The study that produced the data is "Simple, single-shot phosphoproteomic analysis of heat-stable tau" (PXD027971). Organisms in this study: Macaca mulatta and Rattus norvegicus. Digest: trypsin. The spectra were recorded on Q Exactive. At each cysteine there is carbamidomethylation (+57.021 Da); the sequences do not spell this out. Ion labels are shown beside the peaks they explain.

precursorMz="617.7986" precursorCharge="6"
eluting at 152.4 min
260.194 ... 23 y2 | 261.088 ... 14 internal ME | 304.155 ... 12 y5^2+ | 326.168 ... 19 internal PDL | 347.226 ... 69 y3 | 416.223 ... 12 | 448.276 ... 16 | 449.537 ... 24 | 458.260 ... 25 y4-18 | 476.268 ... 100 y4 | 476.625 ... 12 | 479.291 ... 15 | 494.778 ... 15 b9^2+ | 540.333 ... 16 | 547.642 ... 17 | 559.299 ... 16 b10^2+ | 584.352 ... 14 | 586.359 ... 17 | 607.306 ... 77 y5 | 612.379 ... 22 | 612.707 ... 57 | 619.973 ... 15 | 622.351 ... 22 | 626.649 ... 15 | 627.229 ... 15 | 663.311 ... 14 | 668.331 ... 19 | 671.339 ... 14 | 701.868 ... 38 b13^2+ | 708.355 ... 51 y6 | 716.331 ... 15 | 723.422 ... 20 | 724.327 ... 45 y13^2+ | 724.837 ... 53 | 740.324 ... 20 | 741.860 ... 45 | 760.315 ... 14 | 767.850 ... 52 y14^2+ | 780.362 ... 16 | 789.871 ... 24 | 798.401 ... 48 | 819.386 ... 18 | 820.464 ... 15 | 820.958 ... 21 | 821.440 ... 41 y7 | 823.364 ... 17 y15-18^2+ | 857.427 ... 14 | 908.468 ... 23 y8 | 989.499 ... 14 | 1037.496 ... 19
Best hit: VAKPDLVHQEAVDKEESYESSGEHESLTMESLK
Probability: 90%
Molecular formula: C157H249N41O60S | Precursor mass error: +1.8 ppm | Explained intensity: 48% | Bonds covered: 12 of 32 | Order taken from the database: V1-Q9, A11-D13, K14-E19, S21-E25, L32-K33